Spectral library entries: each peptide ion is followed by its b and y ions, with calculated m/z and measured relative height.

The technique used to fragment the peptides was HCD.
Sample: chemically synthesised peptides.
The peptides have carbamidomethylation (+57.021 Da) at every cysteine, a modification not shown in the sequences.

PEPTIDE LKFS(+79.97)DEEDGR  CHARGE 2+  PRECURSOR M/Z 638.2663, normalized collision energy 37
1. 232.140|100.00 "y2"
2. 605.253|50.00 "y5"
3. 720.279|21.00 "y6"
4. 242.186|18.99 "b2"
5. 347.167|16.00 "y3"
6. 175.119|14.00 "y1"
7. 389.255|13.00 "b3"
8. 476.210|12.00 "y4"
9. 581.724|6.00 "y9^2"
10. 887.278|6.00 "y7"

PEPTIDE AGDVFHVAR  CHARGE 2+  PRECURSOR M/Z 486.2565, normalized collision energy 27
1. 629.352|100.00 "y5"
2. 482.283|83.01 "y4"
3. 244.093|60.99 "b3"
4. 450.738|48.00 "y8^2"
5. 364.714|30.00 "y6^2"
6. 422.227|30.00 "y7^2"
7. 345.224|28.00 "y3"
8. 246.156|18.99 "y2"
9. 343.161|18.99 "b4"
10. 241.645|14.00 "y4^2"
11. 627.289|12.00 "b6"
12. 728.420|12.00 "y6"
13. 175.119|11.00 "y1"
14. 843.447|10.00 "y7"
15. 129.066|8.00 "b2"
16. 490.230|7.00 "b5"
17. 726.357|7.00 "b7"
18. 797.394|4.00 "b8"
19. 900.469|4.00 "y8"

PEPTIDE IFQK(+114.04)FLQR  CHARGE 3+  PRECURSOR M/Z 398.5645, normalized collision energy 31
1. 563.330|100.00 "y4"
2. 416.262|71.00 "y3"
3. 303.178|49.00 "y2"
4. 805.468|33.01 "y5"
5. 175.119|32.01 "y1"
6. 261.160|12.00 "b2"
7. 389.218|5.00 "b3"
8. 933.526|5.00 "y6"
9. 403.238|4.00 "y5^2"
10. 467.267|4.00 "y6^2"
11. 540.801|2.00 "y7^2"

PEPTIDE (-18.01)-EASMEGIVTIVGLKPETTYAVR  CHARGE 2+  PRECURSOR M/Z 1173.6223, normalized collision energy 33
1. 587.213|100.00 "b6"
2. 936.479|87.99 "y8"
3. 1234.679|75.00 "y11"
4. 700.297|71.00 "b7"
5. 1333.747|54.98 "y12"
6. 530.192|41.99 "b5"
7. 1064.573|37.01 "y9"
8. 401.149|36.01 "b4"
9. 1547.879|35.01 "y14"
10. 1646.948|22.00 "y15"
11. 799.365|20.00 "b8"
12. 1446.832|18.01 "y13"
13. 175.119|16.00 "y1"
14. 774.443|13.00 "y14^2"
15. 1177.658|13.00 "y10"
16. 710.383|10.00 "y6"
17. 823.977|10.00 "y15^2"
18. 900.413|10.00 "b9"
19. 909.030|9.00 "y17^2"
20. 667.377|8.00 "y12^2"
21. 345.224|5.00 "y3"
22. 609.336|5.00 "y5"
23. 723.919|5.00 "y13^2"
24. 973.552|4.00 "y18^2"
25. 270.108|3.00 "b3"
26. 274.187|3.00 "y2"
27. 508.288|3.00 "y4"
28. 1112.566|3.00 "b11"
29. 1817.053|3.00 "y17"
30. 617.843|2.00 "y11^2"
31. 880.519|2.00 "y16^2"

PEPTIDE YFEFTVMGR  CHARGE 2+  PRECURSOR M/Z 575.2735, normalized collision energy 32
1. 839.408|100.00 "y7"
2. 710.365|60.99 "y6"
3. 563.297|36.01 "y5"
4. 311.139|31.01 "b2"
5. 986.476|21.00 "y8"
6. 462.249|15.00 "y4"
7. 363.181|14.00 "y3"
8. 440.182|10.00 "b3"
9. 232.140|6.00 "y2"
10. 175.119|4.00 "y1"

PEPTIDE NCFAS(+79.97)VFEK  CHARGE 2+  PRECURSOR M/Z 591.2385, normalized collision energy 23
1. 907.396|100.00 "y7"
2. 275.081|98.00 "b2"
3. 760.328|33.01 "y6"
4. 534.217|30.00 "y8^2"
5. 147.113|25.00 "y1"
6. 422.149|24.00 "b3"
7. 423.224|18.01 "y3"
8. 689.291|16.00 "y5"
9. 276.155|13.00 "y2"
10. 522.292|10.00 "y4"
11. 493.186|6.00 "b4"

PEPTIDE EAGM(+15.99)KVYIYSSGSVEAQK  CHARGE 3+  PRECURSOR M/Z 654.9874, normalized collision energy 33
1. 892.437|100.00 "y9"
2. 805.405|81.01 "y8"
3. 718.373|68.02 "y7"
4. 475.251|45.00 "y4"
5. 346.208|38.99 "y3"
6. 795.371|36.01 "b7"
7. 908.455|33.01 "b8"
8. 1055.500|33.01 "y10"
9. 661.352|25.00 "y6"
10. 147.113|24.00 "y1"
11. 574.320|22.00 "y5"
12. 632.307|18.99 "b6"
13. 275.171|15.00 "y2"
14. 715.862|12.00 "y13^2"
15. 201.087|9.00 "b2"
16. 403.206|5.00 "y8^2"
17. 533.239|5.00 "b5"
18. 881.938|5.00 "y16^2"
19. 405.144|3.00 "b4"
20. 454.731|3.00 "b8^2"